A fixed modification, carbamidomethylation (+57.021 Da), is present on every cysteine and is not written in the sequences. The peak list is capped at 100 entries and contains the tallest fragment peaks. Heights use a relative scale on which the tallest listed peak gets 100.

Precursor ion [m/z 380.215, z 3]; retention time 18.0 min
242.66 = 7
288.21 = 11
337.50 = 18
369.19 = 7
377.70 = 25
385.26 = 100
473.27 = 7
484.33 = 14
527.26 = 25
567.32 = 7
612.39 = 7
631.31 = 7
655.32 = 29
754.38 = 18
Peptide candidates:
- RPSGEQVPIR - 0.90
PTMs: none; Backbone bonds with an ion: 4 of 9; From protein: Glutamyl aminopeptidase (Enpep, P16406); Residues the ladder does not order: R1-E5, I9-R10
Explained peaks:
mz,ion
288.21,y2+
369.19,b7-NH3++
377.70,b7++
385.26,y3+
484.33,y4+
527.26,b5+
612.39,y5+
655.32,b6+
754.38,b7+

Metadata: Species of origin: Mus musculus. The sample: time: adult. The sample was digested using trypsin. Run on TripleTOF 5600.